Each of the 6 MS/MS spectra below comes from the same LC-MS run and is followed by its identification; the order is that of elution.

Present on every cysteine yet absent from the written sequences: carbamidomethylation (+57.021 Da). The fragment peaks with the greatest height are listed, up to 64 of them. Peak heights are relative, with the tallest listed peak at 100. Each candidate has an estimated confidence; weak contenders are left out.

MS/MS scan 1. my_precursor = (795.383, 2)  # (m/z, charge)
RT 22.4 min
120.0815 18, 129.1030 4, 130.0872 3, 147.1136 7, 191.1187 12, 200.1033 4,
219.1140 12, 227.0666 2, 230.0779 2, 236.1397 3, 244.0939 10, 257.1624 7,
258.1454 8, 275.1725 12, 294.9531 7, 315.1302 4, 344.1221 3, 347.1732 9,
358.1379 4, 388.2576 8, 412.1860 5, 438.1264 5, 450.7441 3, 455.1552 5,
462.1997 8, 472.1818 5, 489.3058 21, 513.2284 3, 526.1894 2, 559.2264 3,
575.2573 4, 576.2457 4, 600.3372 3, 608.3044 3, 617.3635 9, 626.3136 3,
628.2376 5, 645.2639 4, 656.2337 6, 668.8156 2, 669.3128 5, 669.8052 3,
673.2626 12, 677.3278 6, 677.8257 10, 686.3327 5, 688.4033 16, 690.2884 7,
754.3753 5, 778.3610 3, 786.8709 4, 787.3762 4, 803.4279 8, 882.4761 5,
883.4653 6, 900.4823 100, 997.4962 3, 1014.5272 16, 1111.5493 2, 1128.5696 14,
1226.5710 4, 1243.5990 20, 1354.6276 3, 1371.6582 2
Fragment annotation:
147.1136 → y1 +K
275.1725 → y2 +Q
388.2576 → y3 +L
489.3058 → y4 +T
617.3635 → y5 +Q
688.4033 → y6 +A
803.4279 → y7 +D
900.4823 → y8 +P
450.7441 → y8++
1014.5272 → y9 +N
1128.5696 → y10 +N
1243.5990 → y11 +D
1371.6582 → y12 +Q
686.3327 → y12++
219.1140 → b2 +FA
347.1732 → b3 +Q
462.1997 → b4 +D
576.2457 → b5 +N
690.2884 → b6 +N
129.1030 → y1-H2O
130.0872 → y1-NH3
257.1624 → y2-H2O
258.1454 → y2-NH3
600.3372 → y5-NH3
882.4761 → y8-H2O
883.4653 → y8-NH3
997.4962 → y9-NH3
1111.5493 → y10-NH3
1226.5710 → y11-NH3
1354.6276 → y12-NH3
677.3278 → y12-H2O++
677.8257 → y12-NH3++
673.2626 → b6-NH3
191.1187 → a2
786.8709 → precursor-NH3++
200.1033 → int AQ
230.0779 → int DN
244.0939 → int QD
315.1302 → int AQD
344.1221 → int DNN
358.1379 → int QDN
412.1860 → int PDAQ
472.1818 → int QDNN
626.3136 → int PDAQTL
120.0815 → imm F
787.3762 → precursor-NH3++ isotope
Top hit: FAQDNNPDAQTLQK
Match probability: 99%

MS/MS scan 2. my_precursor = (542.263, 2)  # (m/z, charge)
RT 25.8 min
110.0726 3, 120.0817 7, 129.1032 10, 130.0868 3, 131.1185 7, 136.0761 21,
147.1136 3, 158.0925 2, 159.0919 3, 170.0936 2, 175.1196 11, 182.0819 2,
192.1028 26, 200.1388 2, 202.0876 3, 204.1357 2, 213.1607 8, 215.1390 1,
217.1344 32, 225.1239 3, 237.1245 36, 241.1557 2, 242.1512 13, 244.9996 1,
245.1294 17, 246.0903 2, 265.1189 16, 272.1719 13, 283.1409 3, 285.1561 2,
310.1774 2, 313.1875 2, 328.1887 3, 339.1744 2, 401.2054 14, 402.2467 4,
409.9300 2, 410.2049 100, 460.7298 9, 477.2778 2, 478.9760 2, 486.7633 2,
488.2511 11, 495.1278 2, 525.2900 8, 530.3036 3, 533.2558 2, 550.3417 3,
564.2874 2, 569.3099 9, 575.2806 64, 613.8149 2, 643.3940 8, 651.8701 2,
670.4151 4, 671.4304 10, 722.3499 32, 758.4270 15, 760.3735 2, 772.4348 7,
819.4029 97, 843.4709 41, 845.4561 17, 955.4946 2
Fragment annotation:
175.1196 → y1 +R
488.2511 → y4 +SPE
575.2806 → y5 +S
722.3499 → y6 +F
819.4029 → y7 +P
410.2049 → y7++
460.7298 → y8++ +T
265.1189 → b2 +YT
158.0925 → y1-NH3
237.1245 → a2
533.2558 → precursor-H2O++
217.1344 → int PF-CO
245.1294 → int PF
120.0817 → imm F
136.0761 → imm Y
Top hit: YTPFSSPER
Match probability: 99%

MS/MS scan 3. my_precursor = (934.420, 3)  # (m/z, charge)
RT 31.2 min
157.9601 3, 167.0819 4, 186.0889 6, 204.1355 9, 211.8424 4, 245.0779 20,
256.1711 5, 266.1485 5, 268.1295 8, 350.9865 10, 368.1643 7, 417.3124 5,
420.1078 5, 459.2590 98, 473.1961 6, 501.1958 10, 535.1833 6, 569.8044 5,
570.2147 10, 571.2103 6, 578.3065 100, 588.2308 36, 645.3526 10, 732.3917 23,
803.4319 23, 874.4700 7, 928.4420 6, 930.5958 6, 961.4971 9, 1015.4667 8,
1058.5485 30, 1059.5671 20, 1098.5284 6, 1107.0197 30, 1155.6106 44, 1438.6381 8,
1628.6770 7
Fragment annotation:
204.1355 → y2 +GK
459.2590 → y5 +PSA
645.3526 → y7 +SV
732.3917 → y8 +S
803.4319 → y9 +A
874.4700 → y10 +A
961.4971 → y11 +S
1058.5485 → y12 +P
1155.6106 → y13 +P
578.3065 → y13++
473.1961 → b5
1628.6770 → b16-H2O
928.4420 → precursor-H2O+++
186.0889 → int GQ
Top hit: EGQASPCTPSTPSVCSPPSAASSVPSAGK
Match probability: 90%

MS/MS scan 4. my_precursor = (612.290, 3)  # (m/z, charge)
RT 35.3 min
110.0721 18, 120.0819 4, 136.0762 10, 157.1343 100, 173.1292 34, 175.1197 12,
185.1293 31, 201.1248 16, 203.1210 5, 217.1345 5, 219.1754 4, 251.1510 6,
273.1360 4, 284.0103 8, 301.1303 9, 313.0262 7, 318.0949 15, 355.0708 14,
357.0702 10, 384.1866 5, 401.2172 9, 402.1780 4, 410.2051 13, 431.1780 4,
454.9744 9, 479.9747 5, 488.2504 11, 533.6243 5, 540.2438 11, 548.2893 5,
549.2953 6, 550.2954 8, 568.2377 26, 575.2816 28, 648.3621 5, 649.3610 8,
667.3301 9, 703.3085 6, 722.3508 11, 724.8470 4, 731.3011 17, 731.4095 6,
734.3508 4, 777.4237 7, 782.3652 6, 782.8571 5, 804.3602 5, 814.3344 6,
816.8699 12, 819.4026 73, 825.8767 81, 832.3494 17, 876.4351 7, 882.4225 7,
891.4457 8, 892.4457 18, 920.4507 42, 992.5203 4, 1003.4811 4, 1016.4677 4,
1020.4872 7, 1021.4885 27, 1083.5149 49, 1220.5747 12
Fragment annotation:
175.1197 → y1 +R
401.2172 → y3 +PE
488.2504 → y4 +S
575.2816 → y5 +S
722.3508 → y6 +F
819.4026 → y7 +P
410.2051 → y7++
920.4507 → y8 +T
1083.5149 → y9 +Y
1220.5747 → y10 +H
667.3301 → y11++ +I
724.8470 → y12++ +D
782.3652 → y13++ +D
825.8767 → y14++ +S
882.4225 → y15++ +L
185.1293 → b2 +AL
1016.4677 → b9
384.1866 → y3-NH3
816.8699 → y14-H2O++
734.3508 → b7-H2O
157.1343 → a2
173.1292 → int LS-CO
201.1248 → int LS
251.1510 → int IH
273.1360 → int HY-CO
301.1303 → int HY
318.0949 → int SDD
402.1780 → int HYT
431.1780 → int LSDD
110.0721 → imm H
120.0819 → imm F
136.0762 → imm Y
Top hit: ALSDDIHYTPFSSPER
Match probability: 90%

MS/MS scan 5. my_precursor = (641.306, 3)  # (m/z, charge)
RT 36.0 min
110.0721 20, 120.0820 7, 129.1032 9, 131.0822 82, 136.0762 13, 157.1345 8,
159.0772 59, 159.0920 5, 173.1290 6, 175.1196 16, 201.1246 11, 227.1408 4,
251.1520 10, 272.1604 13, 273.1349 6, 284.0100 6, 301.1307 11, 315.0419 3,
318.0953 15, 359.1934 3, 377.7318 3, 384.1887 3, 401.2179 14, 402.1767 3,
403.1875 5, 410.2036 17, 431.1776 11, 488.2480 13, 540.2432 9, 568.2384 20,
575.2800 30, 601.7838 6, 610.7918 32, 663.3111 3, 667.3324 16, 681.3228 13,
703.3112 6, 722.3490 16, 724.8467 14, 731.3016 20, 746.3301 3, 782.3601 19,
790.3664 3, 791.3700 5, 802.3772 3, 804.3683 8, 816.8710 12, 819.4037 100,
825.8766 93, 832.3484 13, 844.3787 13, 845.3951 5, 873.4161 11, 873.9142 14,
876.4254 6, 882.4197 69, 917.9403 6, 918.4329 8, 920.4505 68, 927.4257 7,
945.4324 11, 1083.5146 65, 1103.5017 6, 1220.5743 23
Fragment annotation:
175.1196 → y1 +R
401.2179 → y3 +PE
488.2480 → y4 +S
575.2800 → y5 +S
722.3490 → y6 +F
819.4037 → y7 +P
410.2036 → y7++
920.4505 → y8 +T
1083.5146 → y9 +Y
1220.5743 → y10 +H
610.7918 → y10++
667.3324 → y11++ +I
724.8467 → y12++ +D
782.3601 → y13++ +D
825.8766 → y14++ +S
882.4197 → y15++ +L
917.9403 → y16++ +A
159.0772 → b2 +SA
272.1604 → b3 +L
359.1934 → b4 +S
1103.5017 → b10
384.1887 → y3-NH3
802.3772 → y7-NH3
601.7838 → y10-H2O++
816.8710 → y14-H2O++
873.4161 → y15-H2O++
131.0822 → a2
173.1290 → int LS-CO
201.1246 → int LS
251.1520 → int IH
273.1349 → int HY-CO
301.1307 → int HY
318.0953 → int SDD
402.1767 → int HYT
431.1776 → int LSDD
110.0721 → imm H
120.0820 → imm F
136.0762 → imm Y
873.9142 → y15-H2O++ isotope
Top hit: SALSDDIHYTPFSSPER
Match probability: 99%

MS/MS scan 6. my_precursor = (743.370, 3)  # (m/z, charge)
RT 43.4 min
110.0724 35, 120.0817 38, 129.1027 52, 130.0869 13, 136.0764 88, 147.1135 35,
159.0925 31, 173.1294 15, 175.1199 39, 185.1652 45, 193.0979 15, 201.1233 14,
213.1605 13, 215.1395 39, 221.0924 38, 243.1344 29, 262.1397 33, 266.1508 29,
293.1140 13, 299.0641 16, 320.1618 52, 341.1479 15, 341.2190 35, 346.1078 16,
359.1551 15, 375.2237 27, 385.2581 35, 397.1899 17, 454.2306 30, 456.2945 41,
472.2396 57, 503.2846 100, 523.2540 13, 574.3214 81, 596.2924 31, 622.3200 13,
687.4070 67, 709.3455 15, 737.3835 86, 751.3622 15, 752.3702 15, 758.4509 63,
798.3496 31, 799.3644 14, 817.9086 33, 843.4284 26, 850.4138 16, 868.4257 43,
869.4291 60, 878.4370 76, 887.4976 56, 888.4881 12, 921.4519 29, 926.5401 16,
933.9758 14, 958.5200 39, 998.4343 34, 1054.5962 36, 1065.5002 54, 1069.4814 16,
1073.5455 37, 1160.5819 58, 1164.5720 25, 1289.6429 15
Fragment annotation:
147.1135 → y1 +K
262.1397 → y2 +D
375.2237 → y3 +L
503.2846 → y5 +GA
574.3214 → y6 +A
687.4070 → y7 +L
758.4509 → y8 +A
887.4976 → y9 +E
958.5200 → y10 +A
1073.5455 → y11 +D
1160.5819 → y12 +S
878.4370 → y18++
243.1344 → b2 +LE
472.2396 → b5 +GTA
737.3835 → b8 +PPA
868.4257 → b9 +M
129.1027 → y1-H2O
130.0869 → y1-NH3
869.4291 → y18-H2O++
454.2306 → b5-H2O
850.4138 → b9-H2O
921.4519 → b10-H2O
215.1395 → a2
266.1508 → int APP
359.1551 → int EGTA
397.1899 → int PPAM
Top hit: LEGTAPPAMAQSDAEALAGALDK with an M+1 precursor
Match probability: 90%

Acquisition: In terms of species, the sample is from Homo sapiens. Spectra were acquired by HCD fragmentation.